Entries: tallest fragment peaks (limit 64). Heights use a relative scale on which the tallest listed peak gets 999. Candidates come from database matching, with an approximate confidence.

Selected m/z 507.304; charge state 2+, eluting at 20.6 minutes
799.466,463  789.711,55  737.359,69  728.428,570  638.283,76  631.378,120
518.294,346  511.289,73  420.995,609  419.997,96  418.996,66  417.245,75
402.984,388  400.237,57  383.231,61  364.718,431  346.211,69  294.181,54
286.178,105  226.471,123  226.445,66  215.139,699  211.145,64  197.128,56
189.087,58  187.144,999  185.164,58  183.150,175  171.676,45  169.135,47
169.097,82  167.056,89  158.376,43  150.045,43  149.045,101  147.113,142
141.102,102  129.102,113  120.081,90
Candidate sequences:
1. TLAPITAGAAK (prob. 99%)
Modified residues: none
Formula: C45H80N12O14
Monoisotopic mass: 1012.5917 Da
Cleavages seen: 7 of 10
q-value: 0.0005
Annotated peaks: 187.144 [a2] | 215.139 [b2] | 728.428 [y8] | 799.466 [y9] | 364.718 [y8++] | 518.294 [y6] | 183.150 [internal PI-CO] | 147.113 [y1] | 631.378 [y7] | 129.102 [y1-H2O] | 286.178 [b3] | 141.102 [internal AP-CO] | 169.097 [internal AP] | 417.245 [y5] | 511.289 [internal PITAGA] | 346.211 [y4] | 211.145 [internal PI] | 383.231 [b4] | 400.237 [y9++] | 197.128 [b2-H2O]

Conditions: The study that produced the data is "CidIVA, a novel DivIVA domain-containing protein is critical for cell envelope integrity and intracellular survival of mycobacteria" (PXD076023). Sample conditions: organism: Mycobacterium smegmatis; material: cell lysate immunoprecipitate; treatment: anti-FLAG pull-down; time: 12 h growth. Digestion of the proteins employed trypsin. Acquired on orbitrap with HCD.